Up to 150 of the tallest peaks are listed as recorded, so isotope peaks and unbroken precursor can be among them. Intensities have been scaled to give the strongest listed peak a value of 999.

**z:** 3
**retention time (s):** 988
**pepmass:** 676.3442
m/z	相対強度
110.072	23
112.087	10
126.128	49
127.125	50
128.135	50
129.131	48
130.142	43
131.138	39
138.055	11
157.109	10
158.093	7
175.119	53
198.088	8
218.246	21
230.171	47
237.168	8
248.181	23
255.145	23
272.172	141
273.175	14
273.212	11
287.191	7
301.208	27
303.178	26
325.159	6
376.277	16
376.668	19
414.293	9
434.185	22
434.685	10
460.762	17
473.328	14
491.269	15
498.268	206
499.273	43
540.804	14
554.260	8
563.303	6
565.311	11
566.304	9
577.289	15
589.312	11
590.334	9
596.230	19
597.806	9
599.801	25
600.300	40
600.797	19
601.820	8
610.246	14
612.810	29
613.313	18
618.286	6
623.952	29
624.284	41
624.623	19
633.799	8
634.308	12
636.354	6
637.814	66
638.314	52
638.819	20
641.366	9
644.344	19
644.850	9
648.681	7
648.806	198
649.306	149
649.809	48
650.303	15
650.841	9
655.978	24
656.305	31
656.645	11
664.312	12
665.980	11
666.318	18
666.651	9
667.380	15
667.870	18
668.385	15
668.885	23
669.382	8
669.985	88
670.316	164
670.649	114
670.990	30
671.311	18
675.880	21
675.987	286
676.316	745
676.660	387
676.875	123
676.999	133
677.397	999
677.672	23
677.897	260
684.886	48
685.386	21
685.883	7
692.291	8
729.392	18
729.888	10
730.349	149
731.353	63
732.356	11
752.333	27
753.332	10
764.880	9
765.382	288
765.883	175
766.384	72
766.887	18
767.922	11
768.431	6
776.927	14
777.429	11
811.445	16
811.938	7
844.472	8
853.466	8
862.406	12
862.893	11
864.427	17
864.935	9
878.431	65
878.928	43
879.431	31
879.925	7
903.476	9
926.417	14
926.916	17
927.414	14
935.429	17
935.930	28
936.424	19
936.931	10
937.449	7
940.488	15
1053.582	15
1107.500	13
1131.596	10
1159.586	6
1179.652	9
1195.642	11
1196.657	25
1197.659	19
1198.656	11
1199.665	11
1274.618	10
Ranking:
  [TMT6plex]-AYTAQRPPGENDPEPR (secure)
PTMs: a TMT 6/10/11-plex tag on the N-terminus; Molecular formula: C84[13C]4H136N25[15N]O29; Error: +1.8 ppm; Matched intensity: 23%; Bonds covered: 7 of 15; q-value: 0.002; Protein: Receptor-type tyrosine-protein phosphatase N2 (Ptprn2, Q63475); Protein positions: 244-259; Organism: Rattus norvegicus; Observed mass: 2026.011 Da; Peptide ends: one end was not made by the enzyme
Annotation: 765.382 [b12^2], 498.268 [y4], 765.883 [b12^2+i], 272.172 [y2], 766.384 [b12^2+2i], 878.431 [b14^2], 175.119 [y1], 128.135 [reporter ion], 127.125 [reporter ion], 126.128 [reporter ion], 129.131 [reporter ion], 230.171 [tag ion], 878.928 [b14^2+i], 499.273 [y4+i], 130.142 [reporter ion], 131.138 [reporter ion], 879.431 [b14^2+2i], 301.208 [b1], 255.145 [y2-NH3], 766.887 [b12^2+3i], 460.762 [b6^2], 610.246 [internal-PPGEND], 273.175 [y2+i], 1107.500 [y10], 273.212 [a1], 157.109 [y1-H2O], 112.087 [Imm-R-NH3], 650.841 [b10^2], 554.260 [y10^2], 158.093 [y1-NH3], 879.925 [b14^2+3i], 636.354 [b4]

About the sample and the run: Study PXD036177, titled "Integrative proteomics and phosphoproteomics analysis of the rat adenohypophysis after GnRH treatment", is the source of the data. The analysed material came from Rattus norvegicus. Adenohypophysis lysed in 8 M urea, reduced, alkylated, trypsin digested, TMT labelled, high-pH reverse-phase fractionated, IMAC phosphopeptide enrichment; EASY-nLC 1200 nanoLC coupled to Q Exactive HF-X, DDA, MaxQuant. Peptides were produced with trypsin as the protease. Fragmentation mode: HCD.